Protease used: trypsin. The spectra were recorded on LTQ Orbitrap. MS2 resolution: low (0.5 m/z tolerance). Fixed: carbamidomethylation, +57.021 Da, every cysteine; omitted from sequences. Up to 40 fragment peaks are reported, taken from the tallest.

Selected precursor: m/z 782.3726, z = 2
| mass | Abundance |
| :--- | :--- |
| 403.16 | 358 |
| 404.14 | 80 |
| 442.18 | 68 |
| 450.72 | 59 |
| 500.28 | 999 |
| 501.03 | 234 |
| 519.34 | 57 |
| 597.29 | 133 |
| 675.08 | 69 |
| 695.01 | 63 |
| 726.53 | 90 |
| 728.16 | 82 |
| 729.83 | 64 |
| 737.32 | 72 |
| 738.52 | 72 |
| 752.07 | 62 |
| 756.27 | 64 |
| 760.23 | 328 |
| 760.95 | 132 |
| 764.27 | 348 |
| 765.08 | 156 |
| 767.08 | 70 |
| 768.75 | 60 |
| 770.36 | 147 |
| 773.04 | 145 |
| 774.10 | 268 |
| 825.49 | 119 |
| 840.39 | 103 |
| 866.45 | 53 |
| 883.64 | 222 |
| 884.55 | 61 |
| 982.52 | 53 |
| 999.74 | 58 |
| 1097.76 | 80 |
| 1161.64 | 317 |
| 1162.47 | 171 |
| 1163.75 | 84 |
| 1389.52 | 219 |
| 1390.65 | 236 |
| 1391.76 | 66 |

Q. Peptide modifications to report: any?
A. No modification to report.

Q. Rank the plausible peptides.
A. TNSFDVPREDLDR
Reliability: high, 99%

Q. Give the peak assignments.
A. 403.16: y3, 404.14: y3+i, 500.28: y8^2, 675.08: y11^2, 774.10: precursor-NH3^2, 982.52: y8-NH3, 1161.64: b10, 1162.47: b10+i, 1389.52: b12, 1390.65: b12+i

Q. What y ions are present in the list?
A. y3, y8 and y11.

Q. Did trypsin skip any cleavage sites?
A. 1 skipped, after R8.